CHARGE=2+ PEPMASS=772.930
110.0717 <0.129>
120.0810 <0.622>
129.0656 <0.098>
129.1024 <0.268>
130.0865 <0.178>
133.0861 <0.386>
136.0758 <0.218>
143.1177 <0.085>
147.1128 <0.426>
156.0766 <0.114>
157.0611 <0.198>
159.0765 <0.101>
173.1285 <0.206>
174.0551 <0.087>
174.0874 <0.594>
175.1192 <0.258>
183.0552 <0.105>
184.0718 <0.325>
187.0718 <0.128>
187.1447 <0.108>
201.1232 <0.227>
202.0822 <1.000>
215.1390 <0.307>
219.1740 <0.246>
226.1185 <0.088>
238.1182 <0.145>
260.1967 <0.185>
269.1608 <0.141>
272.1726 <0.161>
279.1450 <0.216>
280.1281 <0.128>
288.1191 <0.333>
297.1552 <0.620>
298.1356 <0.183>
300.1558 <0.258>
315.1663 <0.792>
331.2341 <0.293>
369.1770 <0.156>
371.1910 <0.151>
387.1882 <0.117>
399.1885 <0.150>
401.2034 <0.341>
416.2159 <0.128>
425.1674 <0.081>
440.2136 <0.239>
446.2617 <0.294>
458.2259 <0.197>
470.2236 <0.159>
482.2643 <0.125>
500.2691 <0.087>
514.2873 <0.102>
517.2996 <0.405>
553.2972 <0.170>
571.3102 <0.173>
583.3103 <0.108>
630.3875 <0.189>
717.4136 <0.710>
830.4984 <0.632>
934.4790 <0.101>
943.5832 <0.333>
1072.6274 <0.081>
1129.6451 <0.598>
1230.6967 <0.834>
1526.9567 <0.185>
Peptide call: NSITGEIISLADAIK (0.99)
Monoisotopic mass: 1543.8457 Da
Share of listed intensity explained: 68%
Precursor neutral mass: 1543.845 Da
Peak labels: 129.10 = y1-H2O, 130.09 = y1-NH3, 147.11 = y1, 159.08 = TG internal, 173.13 = SI-CO internal, 174.09 = a2, 184.07 = b2-H2O, 187.07 = GE internal, 187.14 = IT-CO internal, 201.12 = SI internal, 202.08 = b2, 215.14 = IT internal, 260.20 = y2, 288.12 = TGE internal, 297.16 = b3-H2O, 300.16 = GEI internal, 315.17 = b3, 331.23 = y3, 371.19 = LADA internal, 387.19 = SLAD internal, 399.19 = b4-NH3, 401.20 = ITGE internal, 416.22 = b4, 446.26 = y4, 500.27 = y5-NH3, 517.30 = y5, 630.39 = y6, 717.41 = y7, 830.50 = y8, 943.58 = y9, 1072.63 = y10, 1129.65 = y11, 1230.70 = y12

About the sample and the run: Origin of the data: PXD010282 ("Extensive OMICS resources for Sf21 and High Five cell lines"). The study covers Spodoptera frugiperda and Trichoplusia ni. The protein sample was treated with trypsin for digestion. Fragment peaks have been charge-reduced to 1+ wherever their charge could be determined.